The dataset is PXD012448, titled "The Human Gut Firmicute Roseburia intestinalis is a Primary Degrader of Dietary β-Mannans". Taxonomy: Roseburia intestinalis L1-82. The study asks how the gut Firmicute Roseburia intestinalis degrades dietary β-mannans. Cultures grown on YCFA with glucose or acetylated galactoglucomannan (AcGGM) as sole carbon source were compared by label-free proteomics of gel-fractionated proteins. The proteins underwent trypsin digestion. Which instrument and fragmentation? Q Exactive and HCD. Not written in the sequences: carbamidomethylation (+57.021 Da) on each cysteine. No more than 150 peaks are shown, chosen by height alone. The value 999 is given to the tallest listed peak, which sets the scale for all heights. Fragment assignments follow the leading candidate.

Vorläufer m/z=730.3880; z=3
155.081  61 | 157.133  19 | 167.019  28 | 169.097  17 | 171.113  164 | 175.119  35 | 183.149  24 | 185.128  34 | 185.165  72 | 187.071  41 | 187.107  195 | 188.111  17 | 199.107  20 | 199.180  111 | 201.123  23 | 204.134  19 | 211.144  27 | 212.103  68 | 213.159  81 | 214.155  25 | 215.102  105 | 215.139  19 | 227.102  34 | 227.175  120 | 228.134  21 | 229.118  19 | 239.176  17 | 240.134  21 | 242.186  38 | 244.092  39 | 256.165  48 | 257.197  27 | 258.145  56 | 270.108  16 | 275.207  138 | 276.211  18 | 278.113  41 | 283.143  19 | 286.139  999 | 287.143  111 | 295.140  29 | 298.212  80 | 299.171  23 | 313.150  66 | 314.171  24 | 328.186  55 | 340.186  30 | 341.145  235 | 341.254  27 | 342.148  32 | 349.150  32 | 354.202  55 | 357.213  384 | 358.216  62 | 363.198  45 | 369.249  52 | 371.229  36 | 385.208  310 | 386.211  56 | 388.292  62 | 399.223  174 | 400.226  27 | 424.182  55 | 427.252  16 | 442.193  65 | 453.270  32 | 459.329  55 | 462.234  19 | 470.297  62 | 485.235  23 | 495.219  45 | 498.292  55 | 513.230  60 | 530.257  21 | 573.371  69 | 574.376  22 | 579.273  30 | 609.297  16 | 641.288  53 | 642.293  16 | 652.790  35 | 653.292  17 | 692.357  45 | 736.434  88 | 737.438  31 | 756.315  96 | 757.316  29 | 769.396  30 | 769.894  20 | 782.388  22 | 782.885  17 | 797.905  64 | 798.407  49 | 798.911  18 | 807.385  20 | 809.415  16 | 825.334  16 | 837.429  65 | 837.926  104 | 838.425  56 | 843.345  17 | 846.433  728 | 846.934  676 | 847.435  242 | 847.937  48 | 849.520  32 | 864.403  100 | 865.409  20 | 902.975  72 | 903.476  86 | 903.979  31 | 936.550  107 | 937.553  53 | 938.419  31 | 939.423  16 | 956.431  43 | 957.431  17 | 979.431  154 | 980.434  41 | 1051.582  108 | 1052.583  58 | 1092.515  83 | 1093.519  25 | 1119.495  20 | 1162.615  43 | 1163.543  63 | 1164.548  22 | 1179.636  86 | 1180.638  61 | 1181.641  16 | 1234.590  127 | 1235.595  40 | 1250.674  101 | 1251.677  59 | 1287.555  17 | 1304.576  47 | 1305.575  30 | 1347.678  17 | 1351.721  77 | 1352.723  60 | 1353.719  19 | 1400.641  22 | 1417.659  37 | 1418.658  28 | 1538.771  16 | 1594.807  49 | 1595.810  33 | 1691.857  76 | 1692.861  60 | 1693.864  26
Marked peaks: b(3) (286.139), y(16)++ (846.433), y(16)++ iso1 (846.934), a(4) (357.213), b(4) (385.208), y(16)++ iso2 (847.435), internal PGGE (341.145), internal DV-CO (187.107), internal ADVI (399.223), b(2) (171.113), y(2) (275.207), b(3) iso1 (287.143), y(9) (1051.582), y(8) (936.550), internal DV (215.102), y(16)-NH3++ (837.926), y(11) (1250.674), y(6) (736.434), y(17)++ iso1 (903.476), y(10) (1179.636), internal VI (213.159), y(12) (1351.721), y(16) (1691.857), internal VI-CO (185.165), y(17)++ (902.975), y(5) (573.371), internal PGG (212.103), internal PGGET (442.193), y(16)-H2O++ (837.429), y(15)++ (797.905), a(4) iso1 (358.216), a(5) (470.297), y(3) (388.292), internal PG (155.081), y(10) iso1 (1180.638), internal PGGETA (513.230), y(12) iso1 (1352.723), y(16) iso1 (1692.861), y(11) iso1 (1251.677), y(9) iso1 (1052.583), a(3) (258.145), b(4) iso1 (386.211), y(16)-NH3++ iso1 (838.425), b(5) (498.292), internal DVI (328.186), y(4) (459.329), y(8) iso1 (937.553), y(15) (1594.807), y(15)++ iso1 (798.407), y(16)++ iso3 (847.937), y(10)-NH3 (1162.615), internal AD (187.071), internal YN (278.113), internal QD (244.092), internal LK (242.186), internal AL (185.128), y(15) iso1 (1595.810), internal YNA (349.150), y(7) (849.520), internal PGGE iso1 (342.148), y(6) iso1 (737.438), y(17)++ iso2 (903.979), y(14)++ (769.396), internal IP (211.144), internal ADVI iso1 (400.226), y(2)-H2O (257.197), y(16) iso2 (1693.864), internal IP-CO (183.149), internal NAL (299.171), internal SI (201.123), y(5) iso1 (574.376), y(14)++ iso1 (769.894), internal AL-CO (157.133), y(12) iso2 (1353.719), internal IYNA (462.234), y(15)++ iso2 (798.911), y(2) iso1 (276.211), internal DV-CO iso1 (188.111), y(10) iso2 (1181.641)
Best match: VADVIPGGETAQDSIYNALKK
Probability correct: 0.99
Calculated mass: 2188.1376 Da; Precursor error: +2.1 ppm; Intensity explained: 74%; Backbone bonds with an ion: 17 of 20; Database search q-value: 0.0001
Likely interfering peptide: ILAALDGDITDSTR, 2+, precursor 730.89. Ions: y(1) (175.119), b(2) (227.175), b(3) (298.212), y(3) (363.198), b(4) (369.249), y(5) (579.273), y(6) (692.357), y(7) (807.385), y(8) (864.403), y(9) (979.431), y(10) (1092.515), y(12) (1234.590), y(13) (1347.678)